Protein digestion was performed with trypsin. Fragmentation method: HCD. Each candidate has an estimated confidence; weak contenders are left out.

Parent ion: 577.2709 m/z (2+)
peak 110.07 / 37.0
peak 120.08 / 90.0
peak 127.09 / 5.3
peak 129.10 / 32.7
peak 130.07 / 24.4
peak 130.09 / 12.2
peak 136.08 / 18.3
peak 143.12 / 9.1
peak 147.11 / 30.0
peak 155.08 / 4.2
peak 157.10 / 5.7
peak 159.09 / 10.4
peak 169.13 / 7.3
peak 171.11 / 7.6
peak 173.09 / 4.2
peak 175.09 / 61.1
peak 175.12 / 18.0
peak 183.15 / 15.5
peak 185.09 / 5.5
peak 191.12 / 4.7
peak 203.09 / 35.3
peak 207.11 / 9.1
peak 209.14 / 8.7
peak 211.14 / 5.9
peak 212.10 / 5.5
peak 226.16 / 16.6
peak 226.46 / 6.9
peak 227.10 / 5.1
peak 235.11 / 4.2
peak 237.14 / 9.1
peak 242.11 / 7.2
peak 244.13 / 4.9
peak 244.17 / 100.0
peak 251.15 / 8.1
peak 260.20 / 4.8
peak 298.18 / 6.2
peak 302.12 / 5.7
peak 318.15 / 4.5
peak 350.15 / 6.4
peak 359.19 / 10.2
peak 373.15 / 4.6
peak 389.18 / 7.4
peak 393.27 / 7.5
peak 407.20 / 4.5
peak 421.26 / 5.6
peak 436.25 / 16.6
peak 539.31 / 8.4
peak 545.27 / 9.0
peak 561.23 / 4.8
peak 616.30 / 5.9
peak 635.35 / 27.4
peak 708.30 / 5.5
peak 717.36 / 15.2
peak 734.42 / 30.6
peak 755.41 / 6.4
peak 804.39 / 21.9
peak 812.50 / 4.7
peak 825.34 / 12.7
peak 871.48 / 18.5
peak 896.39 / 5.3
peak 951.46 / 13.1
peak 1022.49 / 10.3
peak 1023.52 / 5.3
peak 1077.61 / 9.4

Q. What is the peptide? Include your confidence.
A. MAFSTAWDPK - firm

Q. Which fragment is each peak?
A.
ion	m/z
immonium F	120.08
y1-H2O	129.10
y1-NH3	130.09
y1	147.11
internal TA-H2O	155.08
immonium W	159.09
internal TA	173.09
a2	175.09
b2	203.09
internal FS-CO	207.11
y2-H2O	226.16
internal FS	235.11
y2	244.17
internal WD	302.12
b3	350.15
y3	359.19
internal AWD	373.15
internal AFST	407.20
y4	545.27
y6	717.36
y7	804.39
y8	951.46
y9	1022.49